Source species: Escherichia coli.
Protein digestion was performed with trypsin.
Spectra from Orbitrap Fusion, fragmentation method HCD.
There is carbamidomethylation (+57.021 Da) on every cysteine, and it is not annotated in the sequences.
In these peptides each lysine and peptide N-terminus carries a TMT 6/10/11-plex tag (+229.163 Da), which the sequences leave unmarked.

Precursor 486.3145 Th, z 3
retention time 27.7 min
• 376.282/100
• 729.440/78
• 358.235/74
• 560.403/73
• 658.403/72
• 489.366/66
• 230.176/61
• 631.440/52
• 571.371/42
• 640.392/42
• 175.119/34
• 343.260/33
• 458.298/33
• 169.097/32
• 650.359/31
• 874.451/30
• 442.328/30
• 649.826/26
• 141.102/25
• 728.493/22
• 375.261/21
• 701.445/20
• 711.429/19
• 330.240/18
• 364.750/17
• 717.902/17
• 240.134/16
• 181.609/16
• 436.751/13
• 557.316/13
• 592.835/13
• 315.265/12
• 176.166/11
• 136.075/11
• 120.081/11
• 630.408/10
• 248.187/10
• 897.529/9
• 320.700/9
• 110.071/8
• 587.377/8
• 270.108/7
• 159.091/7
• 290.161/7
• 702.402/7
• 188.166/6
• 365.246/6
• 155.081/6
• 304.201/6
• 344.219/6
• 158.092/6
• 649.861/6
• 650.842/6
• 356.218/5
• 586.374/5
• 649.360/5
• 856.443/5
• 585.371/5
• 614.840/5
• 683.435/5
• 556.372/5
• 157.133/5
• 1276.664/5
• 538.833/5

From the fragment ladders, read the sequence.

Neutral precursor mass: 1455.922 Da, from m/z 486.3145 at charge 3+.

y ladder, starting at 19.018 for water plus a proton, read from the C-terminus:
y1 376.282: +357.264 = K(+229.16)
y2 489.366: +113.084 = L/I
y3 560.403: +71.037 = A
y4 631.440: +71.037 = A
y5 728.493: +97.053 = P
Delta mass, final y ion to intact peptide (MH+): 728.44 = a gap, not read here

The b series is read from the N-terminus and starts from a proton (1.007):
b1 343.260: +342.253 = L/I with the terminal +229.16
b2 442.328: +99.068 = V
b3 571.371: +129.043 = E
b4 658.403: +87.032 = S
b5 729.440: +71.037 = A
b7 897.529: +168.089 = a gap that may be A + P (this step gives no order)
Gap between the last b ion and the whole peptide (MH+, less water): 541.39 = a gap, not read here

So the match is LVESAPAALK, and its mass works out to 1455.907 Da. Telling L from I takes more than these masses.

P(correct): 0.99
Annotated peaks:
| m/z | ion |
|---|---|
| 141.102 | int(AP-CO) |
| 169.097 | int(AP) |
| 315.265 | a1 |
| 343.260 | b1 |
| 364.750 | y5²⁺ |
| 376.282 | y1 |
| 442.328 | b2 |
| 489.366 | y2 |
| 560.403 | y3 |
| 571.371 | b3 |
| 630.408 | a4 |
| 631.440 | y4 |
| 640.392 | b4-H2O |
| 658.403 | b4 |
| 701.445 | a5 |
| 711.429 | b5-H2O |
| 728.493 | y5 |
| 729.440 | b5 |
| 897.529 | b7 |